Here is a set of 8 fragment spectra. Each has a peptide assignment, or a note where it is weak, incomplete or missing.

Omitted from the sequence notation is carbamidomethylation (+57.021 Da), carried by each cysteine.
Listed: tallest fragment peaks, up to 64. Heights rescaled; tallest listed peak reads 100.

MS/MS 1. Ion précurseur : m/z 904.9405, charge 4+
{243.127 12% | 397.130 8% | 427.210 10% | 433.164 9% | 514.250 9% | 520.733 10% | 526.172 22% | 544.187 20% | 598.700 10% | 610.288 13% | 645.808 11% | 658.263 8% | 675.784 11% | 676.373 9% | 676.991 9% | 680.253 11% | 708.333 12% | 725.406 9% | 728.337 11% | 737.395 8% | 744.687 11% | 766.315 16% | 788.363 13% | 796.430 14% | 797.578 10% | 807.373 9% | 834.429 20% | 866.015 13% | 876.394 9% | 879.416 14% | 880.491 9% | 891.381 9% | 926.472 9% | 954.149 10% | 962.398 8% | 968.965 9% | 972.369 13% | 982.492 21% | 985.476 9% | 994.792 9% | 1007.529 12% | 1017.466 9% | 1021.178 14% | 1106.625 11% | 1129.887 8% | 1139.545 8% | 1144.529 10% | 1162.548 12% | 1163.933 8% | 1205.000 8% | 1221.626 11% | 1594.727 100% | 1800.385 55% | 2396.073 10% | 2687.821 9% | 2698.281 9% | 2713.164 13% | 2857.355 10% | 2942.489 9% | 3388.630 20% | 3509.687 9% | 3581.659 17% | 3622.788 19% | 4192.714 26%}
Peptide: QTEDSLANEQDHLASKEEELKDVQNMNFLLK
Conf.: uncertain, 60%
Alternatives: another sequence or form [uncertain, 40%]
Matched peaks:
{243.127 12% ? | 397.130 8% ? | 427.210 10% ? | 433.164 9% ? | 514.250 9% ? | 520.733 10% ? | 526.172 22% ? | 544.187 20% b5-NH3 | 598.700 10% ? | 610.288 13% ? | 645.808 11% ? | 658.263 8% ? | 675.784 11% b12-H2O(2+) | 676.373 9% ? | 676.991 9% ? | 680.253 11% ? | 708.333 12% ? | 725.406 9% ? | 728.337 11% ? | 737.395 8% ? | 744.687 11% ? | 766.315 16% ? | 788.363 13% ? | 796.430 14% y13(2+) | 797.578 10% ? | 807.373 9% ? | 834.429 20% y21(3+) | 866.015 13% ? | 876.394 9% ? | 879.416 14% ? | 880.491 9% ? | 891.381 9% ? | 926.472 9% ? | 954.149 10% ? | 962.398 8% ? | 968.965 9% ? | 972.369 13% ? | 982.492 21% ? | 985.476 9% ? | 994.792 9% ? | 1007.529 12% y8 | 1017.466 9% ? | 1021.178 14% ? | 1106.625 11% ? | 1129.887 8% y29(3+) | 1139.545 8% ? | 1144.529 10% ? | 1162.548 12% ? | 1163.933 8% ? | 1205.000 8% ? | 1221.626 11% y10 | 1594.727 100% ? | 1800.385 55% ? | 2396.073 10% ? | 2687.821 9% ? | 2698.281 9% ? | 2713.164 13% ? | 2857.355 10% ? | 2942.489 9% ? | 3388.630 20% ? | 3509.687 9% ? | 3581.659 17% ? | 3622.788 19% ? | 4192.714 26% ?}

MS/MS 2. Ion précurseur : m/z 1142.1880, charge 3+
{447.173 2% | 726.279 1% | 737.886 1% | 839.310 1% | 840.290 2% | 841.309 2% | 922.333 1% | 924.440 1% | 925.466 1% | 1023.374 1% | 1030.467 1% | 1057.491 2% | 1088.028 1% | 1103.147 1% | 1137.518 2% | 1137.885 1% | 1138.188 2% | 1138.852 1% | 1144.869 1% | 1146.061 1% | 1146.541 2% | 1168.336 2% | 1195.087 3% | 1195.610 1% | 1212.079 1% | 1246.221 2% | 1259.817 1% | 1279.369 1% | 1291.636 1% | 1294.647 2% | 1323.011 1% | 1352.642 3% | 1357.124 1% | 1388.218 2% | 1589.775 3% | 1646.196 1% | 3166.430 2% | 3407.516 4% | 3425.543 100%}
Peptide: MEWNYDAQVNAQQWADKCTFSHSPIELR
Conf.: uncertain, 60%
Alternatives: another sequence or form [uncertain, 40%]
Matched peaks:
{447.173 2% b3 | 726.279 1% ? | 737.886 1% y12(2+) | 839.310 1% b6 | 840.290 2% ? | 841.309 2% ? | 922.333 1% ? | 924.440 1% ? | 925.466 1% ? | 1023.374 1% ? | 1030.467 1% ? | 1057.491 2% ? | 1088.028 1% ? | 1103.147 1% ? | 1137.518 2% ? | 1137.885 1% ? | 1138.188 2% ? | 1138.852 1% ? | 1144.869 1% ? | 1146.061 1% ? | 1146.541 2% ? | 1168.336 2% ? | 1195.087 3% ? | 1195.610 1% ? | 1212.079 1% ? | 1246.221 2% ? | 1259.817 1% ? | 1279.369 1% ? | 1291.636 1% ? | 1294.647 2% ? | 1323.011 1% ? | 1352.642 3% ? | 1357.124 1% ? | 1388.218 2% ? | 1589.775 3% y13 | 1646.196 1% ? | 3166.430 2% ? | 3407.516 4% ? | 3425.543 100% ?}

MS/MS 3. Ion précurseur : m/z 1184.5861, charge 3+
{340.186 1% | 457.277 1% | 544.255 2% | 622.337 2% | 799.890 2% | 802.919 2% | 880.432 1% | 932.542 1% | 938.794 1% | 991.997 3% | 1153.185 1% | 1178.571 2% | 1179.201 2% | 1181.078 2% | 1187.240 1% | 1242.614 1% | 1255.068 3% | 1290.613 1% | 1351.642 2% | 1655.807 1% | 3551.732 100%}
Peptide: EIVSDLIDSCMKNLHNITGVLMTDSDFVSAVK
Conf.: uncertain, 60%
Alternatives: another sequence or form [uncertain, 40%]
Matched peaks:
{340.186 1% ? | 457.277 1% ? | 544.255 2% b5 | 622.337 2% ? | 799.890 2% ? | 802.919 2% ? | 880.432 1% ? | 932.542 1% ? | 938.794 1% ? | 991.997 3% b17(2+) | 1153.185 1% ? | 1178.571 2% p-H2O(3+) | 1179.201 2% ? | 1181.078 2% ? | 1187.240 1% ? | 1242.614 1% b22(2+) | 1255.068 3% ? | 1290.613 1% y23(2+) | 1351.642 2% ? | 1655.807 1% ? | 3551.732 100% p}

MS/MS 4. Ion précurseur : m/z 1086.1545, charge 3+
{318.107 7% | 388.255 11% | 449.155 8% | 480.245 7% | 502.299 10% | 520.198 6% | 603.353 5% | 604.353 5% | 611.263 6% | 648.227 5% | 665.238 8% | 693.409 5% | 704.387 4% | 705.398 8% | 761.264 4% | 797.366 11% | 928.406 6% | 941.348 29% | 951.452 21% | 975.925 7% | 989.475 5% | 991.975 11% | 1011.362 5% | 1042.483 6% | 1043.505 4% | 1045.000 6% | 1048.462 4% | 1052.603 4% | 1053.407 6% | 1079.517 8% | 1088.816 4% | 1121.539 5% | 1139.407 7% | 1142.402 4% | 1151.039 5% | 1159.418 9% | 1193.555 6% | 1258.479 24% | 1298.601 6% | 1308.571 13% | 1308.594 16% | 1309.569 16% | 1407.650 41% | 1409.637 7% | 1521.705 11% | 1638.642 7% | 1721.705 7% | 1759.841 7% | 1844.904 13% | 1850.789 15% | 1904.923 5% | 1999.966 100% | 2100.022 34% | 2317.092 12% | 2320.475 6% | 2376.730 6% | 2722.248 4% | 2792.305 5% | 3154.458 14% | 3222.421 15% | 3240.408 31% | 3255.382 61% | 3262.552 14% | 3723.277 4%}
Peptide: DAMMSQNYSETPGPEVIVNNQCSTTNLQK
Conf.: secure, 99%
Alternatives: nothing close
Calculated monoisotopic mass: 3255.4482 Da | Taxon: Mus musculus
Matched peaks:
{318.107 7% b3 | 388.255 11% y3 | 449.155 8% b4 | 480.245 7% PGPEV internal | 502.299 10% y4 | 520.198 6% ? | 603.353 5% y5 | 604.353 5% ? | 611.263 6% ? | 648.227 5% ? | 665.238 8% ? | 693.409 5% ? | 704.387 4% y6 | 705.398 8% ? | 761.264 4% b7-NH3 | 797.366 11% ? | 928.406 6% ? | 941.348 29% b8 | 951.452 21% y8 | 975.925 7% ? | 989.475 5% ? | 991.975 11% ? | 1011.362 5% b9-NH3 | 1042.483 6% ? | 1043.505 4% ? | 1045.000 6% ? | 1048.462 4% ? | 1052.603 4% ? | 1053.407 6% ? | 1079.517 8% y9 | 1088.816 4% ? | 1121.539 5% ? | 1139.407 7% b10-H2O | 1142.402 4% ? | 1151.039 5% ? | 1159.418 9% ? | 1193.555 6% y10 | 1258.479 24% b11 | 1298.601 6% ? | 1308.571 13% ? | 1308.594 16% ? | 1309.569 16% ? | 1407.650 41% ? | 1409.637 7% ? | 1521.705 11% ? | 1638.642 7% b15 | 1721.705 7% ? | 1759.841 7% ? | 1844.904 13% y16 | 1850.789 15% b17 | 1904.923 5% ? | 1999.966 100% ? | 2100.022 34% y19 | 2317.092 12% ? | 2320.475 6% ? | 2376.730 6% ? | 2722.248 4% ? | 2792.305 5% ? | 3154.458 14% ? | 3222.421 15% ? | 3240.408 31% ? | 3255.382 61% ? | 3262.552 14% ? | 3723.277 4% ?}

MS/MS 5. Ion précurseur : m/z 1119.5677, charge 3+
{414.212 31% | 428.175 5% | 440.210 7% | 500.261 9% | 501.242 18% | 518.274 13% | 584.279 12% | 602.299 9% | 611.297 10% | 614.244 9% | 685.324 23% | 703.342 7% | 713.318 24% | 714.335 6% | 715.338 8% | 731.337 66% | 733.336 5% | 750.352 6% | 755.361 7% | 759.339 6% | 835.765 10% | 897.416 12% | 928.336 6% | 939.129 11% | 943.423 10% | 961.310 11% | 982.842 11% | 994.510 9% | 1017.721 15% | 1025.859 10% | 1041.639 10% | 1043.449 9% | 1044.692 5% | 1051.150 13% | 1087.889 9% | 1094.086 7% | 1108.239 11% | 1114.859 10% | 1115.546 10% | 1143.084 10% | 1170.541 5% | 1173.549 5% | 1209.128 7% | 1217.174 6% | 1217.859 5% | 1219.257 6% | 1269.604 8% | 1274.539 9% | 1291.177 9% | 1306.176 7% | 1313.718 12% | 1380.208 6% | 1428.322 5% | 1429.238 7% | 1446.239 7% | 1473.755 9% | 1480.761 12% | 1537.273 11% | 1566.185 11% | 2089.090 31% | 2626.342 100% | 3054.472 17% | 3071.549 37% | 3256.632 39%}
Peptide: VWQSTEPNLDVPMPQTLELHSVTHVIEEK
Conf.: probable, 90%
Alternatives: nothing close
Calculated monoisotopic mass: 3355.6758 Da | Taxon: Mus musculus
Matched peaks:
{414.212 31% b3 | 428.175 5% ? | 440.210 7% PNLD internal | 500.261 9% ? | 501.242 18% b4 | 518.274 13% y4 | 584.279 12% b5-H2O | 602.299 9% b5 | 611.297 10% ? | 614.244 9% ? | 685.324 23% ? | 703.342 7% a6 | 713.318 24% b6-H2O | 714.335 6% ? | 715.338 8% ? | 731.337 66% b6 | 733.336 5% ? | 750.352 6% ? | 755.361 7% ? | 759.339 6% ? | 835.765 10% ? | 897.416 12% ? | 928.336 6% ? | 939.129 11% ? | 943.423 10% ? | 961.310 11% ? | 982.842 11% ? | 994.510 9% ? | 1017.721 15% ? | 1025.859 10% ? | 1041.639 10% ? | 1043.449 9% ? | 1044.692 5% ? | 1051.150 13% ? | 1087.889 9% ? | 1094.086 7% y19(2+) | 1108.239 11% ? | 1114.859 10% ? | 1115.546 10% ? | 1143.084 10% y20-NH3(2+) | 1170.541 5% b10 | 1173.549 5% ? | 1209.128 7% ? | 1217.174 6% ? | 1217.859 5% ? | 1219.257 6% ? | 1269.604 8% b11 | 1274.539 9% ? | 1291.177 9% ? | 1306.176 7% ? | 1313.718 12% ? | 1380.208 6% ? | 1428.322 5% ? | 1429.238 7% ? | 1446.239 7% ? | 1473.755 9% ? | 1480.761 12% ? | 1537.273 11% ? | 1566.185 11% ? | 2089.090 31% ? | 2626.342 100% y23 | 3054.472 17% y27-NH3 | 3071.549 37% y27 | 3256.632 39% ?}

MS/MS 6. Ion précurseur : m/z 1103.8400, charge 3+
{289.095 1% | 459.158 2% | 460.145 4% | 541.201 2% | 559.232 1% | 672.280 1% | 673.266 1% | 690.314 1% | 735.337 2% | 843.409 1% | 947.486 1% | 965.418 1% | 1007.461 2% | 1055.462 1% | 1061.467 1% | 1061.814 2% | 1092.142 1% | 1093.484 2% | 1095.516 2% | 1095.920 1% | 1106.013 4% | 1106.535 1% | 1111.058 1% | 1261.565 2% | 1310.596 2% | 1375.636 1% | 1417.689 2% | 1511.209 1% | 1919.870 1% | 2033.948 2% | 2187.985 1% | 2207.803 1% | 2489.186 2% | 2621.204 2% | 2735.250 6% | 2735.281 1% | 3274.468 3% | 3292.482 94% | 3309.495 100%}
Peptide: QCTSVNMEDLVIAHHEMGHIQYFMQYK
Conf.: uncertain, 60%
Alternatives: another sequence or form [uncertain, 40%]
Matched peaks:
{289.095 1% b2 | 459.158 2% b4-H2O | 460.145 4% b4-NH3 | 541.201 2% ? | 559.232 1% ? | 672.280 1% b6-H2O | 673.266 1% b6-NH3 | 690.314 1% ? | 735.337 2% ? | 843.409 1% ? | 947.486 1% ? | 965.418 1% ? | 1007.461 2% y7 | 1055.462 1% ? | 1061.467 1% ? | 1061.814 2% ? | 1092.142 1% ? | 1093.484 2% ? | 1095.516 2% ? | 1095.920 1% ? | 1106.013 4% ? | 1106.535 1% ? | 1111.058 1% ? | 1261.565 2% ? | 1310.596 2% y21(2+) | 1375.636 1% ? | 1417.689 2% ? | 1511.209 1% y25(2+) | 1919.870 1% y15 | 2033.948 2% ? | 2187.985 1% ? | 2207.803 1% ? | 2489.186 2% y20 | 2621.204 2% ? | 2735.250 6% ? | 2735.281 1% ? | 3274.468 3% ? | 3292.482 94% ? | 3309.495 100% p}

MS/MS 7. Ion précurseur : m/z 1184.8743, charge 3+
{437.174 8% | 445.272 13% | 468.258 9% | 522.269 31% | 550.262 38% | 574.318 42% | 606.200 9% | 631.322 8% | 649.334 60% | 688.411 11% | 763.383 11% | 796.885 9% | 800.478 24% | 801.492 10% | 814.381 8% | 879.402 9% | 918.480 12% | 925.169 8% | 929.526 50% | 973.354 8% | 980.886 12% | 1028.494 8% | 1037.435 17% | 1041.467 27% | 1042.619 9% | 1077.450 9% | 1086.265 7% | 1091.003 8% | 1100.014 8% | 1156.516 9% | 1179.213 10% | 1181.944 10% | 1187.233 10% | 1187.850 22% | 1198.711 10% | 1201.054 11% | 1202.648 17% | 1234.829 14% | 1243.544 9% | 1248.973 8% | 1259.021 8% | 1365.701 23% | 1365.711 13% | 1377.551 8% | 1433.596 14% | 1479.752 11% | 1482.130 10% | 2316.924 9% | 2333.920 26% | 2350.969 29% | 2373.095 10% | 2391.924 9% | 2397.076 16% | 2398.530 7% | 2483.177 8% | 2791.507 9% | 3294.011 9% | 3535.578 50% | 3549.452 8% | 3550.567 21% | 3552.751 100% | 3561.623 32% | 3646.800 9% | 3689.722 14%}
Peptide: VTYWVNDYNSNSCDQNLNYCIELIEQVAK
Conf.: probable, 90%
Alternatives: nothing close
Calculated monoisotopic mass: 3551.5973 Da | Taxon: Mus musculus
Matched peaks:
{437.174 8% ? | 445.272 13% y4 | 468.258 9% ? | 522.269 31% a4 | 550.262 38% b4 | 574.318 42% y5 | 606.200 9% ? | 631.322 8% b5-H2O | 649.334 60% b5 | 688.411 11% ? | 763.383 11% b6 | 796.885 9% ? | 800.478 24% y7 | 801.492 10% ? | 814.381 8% ? | 879.402 9% ? | 918.480 12% ? | 925.169 8% ? | 929.526 50% y8 | 973.354 8% ? | 980.886 12% ? | 1028.494 8% ? | 1037.435 17% ? | 1041.467 27% b8 | 1042.619 9% y9 | 1077.450 9% ? | 1086.265 7% ? | 1091.003 8% ? | 1100.014 8% ? | 1156.516 9% ? | 1179.213 10% p-NH3(3+) | 1181.944 10% ? | 1187.233 10% ? | 1187.850 22% ? | 1198.711 10% ? | 1201.054 11% ? | 1202.648 17% y10 | 1234.829 14% ? | 1243.544 9% ? | 1248.973 8% ? | 1259.021 8% ? | 1365.701 23% ? | 1365.711 13% y11 | 1377.551 8% ? | 1433.596 14% ? | 1479.752 11% y12 | 1482.130 10% ? | 2316.924 9% ? | 2333.920 26% b19-NH3 | 2350.969 29% b19 | 2373.095 10% ? | 2391.924 9% ? | 2397.076 16% ? | 2398.530 7% ? | 2483.177 8% ? | 2791.507 9% ? | 3294.011 9% ? | 3535.578 50% ? | 3549.452 8% ? | 3550.567 21% ? | 3552.751 100% ? | 3561.623 32% ? | 3646.800 9% ? | 3689.722 14% ?}

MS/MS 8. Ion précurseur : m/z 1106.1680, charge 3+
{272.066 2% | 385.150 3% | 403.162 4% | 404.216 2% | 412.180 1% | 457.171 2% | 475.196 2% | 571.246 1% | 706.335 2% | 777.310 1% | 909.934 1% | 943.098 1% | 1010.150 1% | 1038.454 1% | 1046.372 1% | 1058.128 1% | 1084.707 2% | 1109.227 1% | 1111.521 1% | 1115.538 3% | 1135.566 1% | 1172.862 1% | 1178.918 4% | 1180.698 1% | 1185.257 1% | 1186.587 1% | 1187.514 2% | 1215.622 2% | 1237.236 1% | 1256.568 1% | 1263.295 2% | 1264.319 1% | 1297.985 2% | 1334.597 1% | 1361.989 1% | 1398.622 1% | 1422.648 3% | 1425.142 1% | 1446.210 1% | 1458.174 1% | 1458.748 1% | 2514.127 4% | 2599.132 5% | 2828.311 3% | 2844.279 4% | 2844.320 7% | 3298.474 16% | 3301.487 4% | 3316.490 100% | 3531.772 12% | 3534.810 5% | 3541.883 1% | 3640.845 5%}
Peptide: ECLAPFSGGSFFEHEGRPLCENHFHAQR
Conf.: uncertain, 60%
Alternatives: another sequence or form [uncertain, 40%]
Matched peaks:
{272.066 2% b2-H2O | 385.150 3% b3-H2O | 403.162 4% b3 | 404.216 2% ? | 412.180 1% ? | 457.171 2% ? | 475.196 2% ? | 571.246 1% b5 | 706.335 2% ? | 777.310 1% ? | 909.934 1% ? | 943.098 1% ? | 1010.150 1% ? | 1038.454 1% ? | 1046.372 1% ? | 1058.128 1% ? | 1084.707 2% ? | 1109.227 1% ? | 1111.521 1% ? | 1115.538 3% ? | 1135.566 1% ? | 1172.862 1% ? | 1178.918 4% ? | 1180.698 1% ? | 1185.257 1% ? | 1186.587 1% ? | 1187.514 2% ? | 1215.622 2% ? | 1237.236 1% ? | 1256.568 1% y21(2+) | 1263.295 2% ? | 1264.319 1% ? | 1297.985 2% ? | 1334.597 1% ? | 1361.989 1% ? | 1398.622 1% ? | 1422.648 3% ? | 1425.142 1% ? | 1446.210 1% ? | 1458.174 1% ? | 1458.748 1% ? | 2514.127 4% ? | 2599.132 5% y22 | 2828.311 3% ? | 2844.279 4% ? | 2844.320 7% ? | 3298.474 16% ? | 3301.487 4% ? | 3316.490 100% p | 3531.772 12% ? | 3534.810 5% ? | 3541.883 1% ? | 3640.845 5% ?}

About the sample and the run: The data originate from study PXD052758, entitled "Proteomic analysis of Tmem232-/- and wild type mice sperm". The material is from Mus musculus. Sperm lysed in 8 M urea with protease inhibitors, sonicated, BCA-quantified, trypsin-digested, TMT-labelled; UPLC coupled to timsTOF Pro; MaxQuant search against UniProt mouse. Proteolysis was carried out with trypsin. Data were collected on timsTOF Pro. Processing: isotope clusters collapsed and converted to charge 1; other peaks left as measured.